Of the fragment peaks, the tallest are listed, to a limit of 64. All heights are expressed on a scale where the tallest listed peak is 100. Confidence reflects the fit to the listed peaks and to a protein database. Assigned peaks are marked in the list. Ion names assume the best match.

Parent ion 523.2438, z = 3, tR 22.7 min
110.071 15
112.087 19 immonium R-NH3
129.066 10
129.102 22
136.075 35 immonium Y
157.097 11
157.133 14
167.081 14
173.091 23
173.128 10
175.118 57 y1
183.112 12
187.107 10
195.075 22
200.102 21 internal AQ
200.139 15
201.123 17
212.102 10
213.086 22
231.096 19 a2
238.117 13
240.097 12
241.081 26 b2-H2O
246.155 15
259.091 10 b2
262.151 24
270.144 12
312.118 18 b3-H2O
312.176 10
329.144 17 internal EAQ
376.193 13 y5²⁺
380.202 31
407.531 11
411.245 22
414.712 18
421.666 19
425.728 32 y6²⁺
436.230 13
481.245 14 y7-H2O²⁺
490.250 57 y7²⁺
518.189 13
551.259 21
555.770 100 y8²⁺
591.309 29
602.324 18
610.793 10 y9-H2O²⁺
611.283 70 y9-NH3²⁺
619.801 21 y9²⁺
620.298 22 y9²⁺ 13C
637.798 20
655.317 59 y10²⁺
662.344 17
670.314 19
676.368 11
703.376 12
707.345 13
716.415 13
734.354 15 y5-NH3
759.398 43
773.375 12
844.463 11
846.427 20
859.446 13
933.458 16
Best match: EEAQMEVEQYRR (99%)
Mods: none | Formula: C64H102N20O24S | Precursor mass error: -0.1 ppm | Matched intensity: 47% | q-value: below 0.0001 | Protein match: V-type proton ATPase subunit G 2 (ATP6V1G2, O95670) | Residues: 38-49 | Measured neutral mass: 1566.710 Da | Stretches of unproven order: E8-R11

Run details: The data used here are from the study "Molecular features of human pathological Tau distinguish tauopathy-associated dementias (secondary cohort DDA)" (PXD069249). This one is from Homo sapiens. Pathological Tau was isolated from post-mortem brain tissue of people with different tauopathies to find disease-specific molecular features. This subset compares progressive supranuclear palsy, corticobasal degeneration and Pick's disease in one brain region (Brodmann area 39). Conditions of this sample: material: brain tissue, Brodmann area 39; extract: sarkosyl-insoluble fraction; clinical group: Pick's disease. Digestion: trypsin. Instrument = Q Exactive HF; fragmentation = HCD.